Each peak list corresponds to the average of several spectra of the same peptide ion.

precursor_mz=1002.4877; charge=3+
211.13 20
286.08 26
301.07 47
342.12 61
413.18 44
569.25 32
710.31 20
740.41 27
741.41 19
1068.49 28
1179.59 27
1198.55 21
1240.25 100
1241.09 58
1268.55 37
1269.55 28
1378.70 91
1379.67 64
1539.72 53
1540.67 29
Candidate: (+42.01)-AGNGAIVESDPLN(+0.98)WGAAAAELAGSHLDEVK [tentative]
Ion assignments: y_24++ = 1240.25; b_4 = 342.12; b_5 = 413.18; y_12 = 1268.55; y_12 isotope = 1269.55; y_10 = 1068.49; y_6 = 740.41; y_11-H2O = 1179.59

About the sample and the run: Sample origin: Zea mays. Fragmentation = HCD. Fragments were measured at unit resolution, so match them within 0.5 m/z.